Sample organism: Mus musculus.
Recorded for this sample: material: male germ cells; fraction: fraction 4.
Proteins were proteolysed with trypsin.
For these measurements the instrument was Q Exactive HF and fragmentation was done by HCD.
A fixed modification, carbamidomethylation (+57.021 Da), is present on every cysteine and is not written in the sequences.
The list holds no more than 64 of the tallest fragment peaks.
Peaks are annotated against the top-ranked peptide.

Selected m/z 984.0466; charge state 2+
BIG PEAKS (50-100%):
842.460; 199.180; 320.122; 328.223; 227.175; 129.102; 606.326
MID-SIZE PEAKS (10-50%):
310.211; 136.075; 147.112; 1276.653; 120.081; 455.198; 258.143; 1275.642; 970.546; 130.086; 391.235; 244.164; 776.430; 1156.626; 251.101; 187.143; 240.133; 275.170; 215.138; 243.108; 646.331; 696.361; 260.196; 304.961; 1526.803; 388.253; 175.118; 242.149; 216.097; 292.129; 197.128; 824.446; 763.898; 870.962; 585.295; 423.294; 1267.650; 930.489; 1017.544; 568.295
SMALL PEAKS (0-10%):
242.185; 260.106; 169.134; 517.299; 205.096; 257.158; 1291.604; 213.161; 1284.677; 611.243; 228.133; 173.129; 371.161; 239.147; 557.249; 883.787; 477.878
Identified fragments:
  129.102 y1-H2O
  130.086 y1-NH3
  147.112 y1
  169.134 int. PV-CO
  187.143 int. IT-CO
  197.128 int. PV
  199.180 a2
  215.138 int. IT
  227.175 b2
  228.133 int. IN
  242.149 int. LQ
  243.108 int. NQ
  257.158 y2-H2O
  258.143 y2-NH3
  275.170 y2
  310.211 b3-H2O
  328.223 b3
  388.253 y3
  423.294 b4-H2O
  517.299 y4
  568.295 int. PVEEL
  646.331 y5
  763.898 y12++
  824.446 y7-H2O
  842.460 y7
  870.962 y14++
  970.546 y8
  1156.626 y9
  1267.650 y10-NH3
  1284.677 y10
  1526.803 y12
Call: LITINQQWKPVEELQK
How sure: 99%
Next best: none
Modifications: none | Elemental formula: C90H147N23O26 | Monoisotopic mass: 1966.0888 Da | Explained intensity: 55% | Bonds covered: 12 of 15 | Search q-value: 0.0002 | Source protein: Normal mucosa of esophagus-specific gene 1 protein (Nmes1, Q810Q5) | Organism: Mus musculus | Stretches of unproven order: N5-Q6, P10-V11